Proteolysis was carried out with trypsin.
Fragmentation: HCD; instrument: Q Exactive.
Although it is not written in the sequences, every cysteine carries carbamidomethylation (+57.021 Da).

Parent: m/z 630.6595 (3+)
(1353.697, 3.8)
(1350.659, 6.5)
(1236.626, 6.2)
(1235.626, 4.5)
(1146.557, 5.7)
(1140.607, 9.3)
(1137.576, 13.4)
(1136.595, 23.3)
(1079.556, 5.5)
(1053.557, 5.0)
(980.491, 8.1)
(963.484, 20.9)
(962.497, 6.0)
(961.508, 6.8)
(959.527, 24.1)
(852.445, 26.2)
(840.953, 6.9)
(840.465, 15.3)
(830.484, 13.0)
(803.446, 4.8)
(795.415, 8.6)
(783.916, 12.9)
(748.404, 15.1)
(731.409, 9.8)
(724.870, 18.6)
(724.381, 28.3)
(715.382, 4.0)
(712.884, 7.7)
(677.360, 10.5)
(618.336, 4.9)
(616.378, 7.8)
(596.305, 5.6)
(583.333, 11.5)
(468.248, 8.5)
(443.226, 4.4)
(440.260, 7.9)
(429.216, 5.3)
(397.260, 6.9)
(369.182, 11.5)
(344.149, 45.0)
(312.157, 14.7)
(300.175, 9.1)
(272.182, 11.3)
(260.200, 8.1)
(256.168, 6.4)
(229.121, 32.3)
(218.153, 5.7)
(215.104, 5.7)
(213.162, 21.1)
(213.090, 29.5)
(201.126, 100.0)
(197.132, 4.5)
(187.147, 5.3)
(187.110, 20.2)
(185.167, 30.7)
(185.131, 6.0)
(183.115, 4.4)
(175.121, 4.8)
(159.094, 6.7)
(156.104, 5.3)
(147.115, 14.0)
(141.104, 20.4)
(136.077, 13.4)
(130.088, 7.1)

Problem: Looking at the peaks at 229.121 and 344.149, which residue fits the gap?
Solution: A difference of 115.028 is observed; it matches aspartate (D), residue mass 115.027.

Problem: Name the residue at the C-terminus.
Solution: K, that is, lysine.

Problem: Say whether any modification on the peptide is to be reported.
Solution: No, nothing to report.

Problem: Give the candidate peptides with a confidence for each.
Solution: DIDVPDVGVQGPDWHLK 0.99

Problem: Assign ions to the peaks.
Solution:
  201.126 a2
  344.149 b3
  229.121 b2
  213.090 int. PD
  724.381 y13^2
  852.445 y7
  1136.595 y10
  963.484 y8-NH3
  187.110 int. DV-CO
  312.157 int. DVP
  147.115 y1
  369.182 int. PDVG
  583.333 y4
  795.415 y6
  468.248 int. PDVGV
  980.491 y8
  260.200 y2
  130.088 y1-NH3
  397.260 y3
  159.094 immonium W
  256.168 int. VGV
  962.497 y8-H2O
  215.104 int. DV
  618.336 y11^2
  197.132 int. VP
  715.382 y13-H2O^2

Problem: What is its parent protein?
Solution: Neuroblast differentiation-associated protein AHNAK (AHNAK, Q09666), residues 3005 to 3021.